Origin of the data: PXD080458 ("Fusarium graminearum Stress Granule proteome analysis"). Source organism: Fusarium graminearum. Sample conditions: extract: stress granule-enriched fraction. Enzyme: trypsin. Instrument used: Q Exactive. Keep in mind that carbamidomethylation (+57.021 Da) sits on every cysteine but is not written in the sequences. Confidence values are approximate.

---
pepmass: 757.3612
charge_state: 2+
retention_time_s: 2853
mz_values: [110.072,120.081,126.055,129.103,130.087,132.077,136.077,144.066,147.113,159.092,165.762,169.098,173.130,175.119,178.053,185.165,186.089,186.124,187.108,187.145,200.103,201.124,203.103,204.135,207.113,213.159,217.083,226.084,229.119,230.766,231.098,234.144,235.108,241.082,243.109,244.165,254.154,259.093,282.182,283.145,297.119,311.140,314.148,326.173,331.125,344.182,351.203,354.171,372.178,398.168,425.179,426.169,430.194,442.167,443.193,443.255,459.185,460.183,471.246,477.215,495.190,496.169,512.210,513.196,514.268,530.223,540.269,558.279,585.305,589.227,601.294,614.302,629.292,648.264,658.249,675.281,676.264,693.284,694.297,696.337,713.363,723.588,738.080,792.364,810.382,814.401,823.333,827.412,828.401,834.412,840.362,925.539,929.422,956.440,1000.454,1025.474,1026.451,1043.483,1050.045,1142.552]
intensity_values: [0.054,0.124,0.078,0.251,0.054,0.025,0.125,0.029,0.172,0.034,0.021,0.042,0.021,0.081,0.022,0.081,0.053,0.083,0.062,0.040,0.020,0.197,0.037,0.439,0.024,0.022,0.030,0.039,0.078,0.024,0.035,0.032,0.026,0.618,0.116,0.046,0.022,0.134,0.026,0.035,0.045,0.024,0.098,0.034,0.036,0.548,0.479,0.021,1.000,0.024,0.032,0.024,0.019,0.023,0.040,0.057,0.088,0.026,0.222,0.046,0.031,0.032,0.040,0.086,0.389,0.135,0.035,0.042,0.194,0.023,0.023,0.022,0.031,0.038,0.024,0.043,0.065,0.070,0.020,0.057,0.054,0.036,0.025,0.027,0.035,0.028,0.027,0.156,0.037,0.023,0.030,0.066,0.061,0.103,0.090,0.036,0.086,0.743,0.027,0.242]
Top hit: (+42.01)-TDLVSENQAYFGK
Confidence: 0.99
PTMs: acetylation on the N-terminus; Calculated mass: 1512.7096 Da; Mass error: -1.2 ppm; Matched intensity: 78%; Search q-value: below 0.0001; Precursor neutral mass: 1512.708 Da
Peak assignments: 147.113: y1, 204.135: y2, 351.203: y3, 514.268: y4, 585.305: y5, 713.363: y6, 827.412: y7, 1043.483: y9, 1142.552: y10, 144.066: b1, 259.093: b2, 372.178: b3, 471.246: b4, 558.279: b5, 929.422: b8, 1000.454: b9, 129.103: y1-H2O, 130.087: y1-NH3, 186.124: y2-H2O, 187.108: y2-NH3, 696.337: y6-NH3, 810.382: y7-NH3, 1025.474: y9-H2O, 1026.451: y9-NH3, 241.082: b2-H2O, 540.269: b5-H2O, 231.098: a2, 344.182: a3, 443.255: a4, 185.165: internal-LV-CO, 200.103: internal-QA, 201.124: internal-DL-CO, 207.113: internal-AY-CO, 213.159: internal-LV, 217.083: internal-SE, 229.119: internal-DL, 235.108: internal-AY, 243.109: internal-NQ, 283.145: internal-YF-CO, 311.140: internal-YF, 314.148: internal-NQA, 331.125: internal-SEN, 430.194: internal-VSEN, 443.193: internal-ENQA, 459.185: internal-SENQ, 120.081: imm. F, 136.077: imm. Y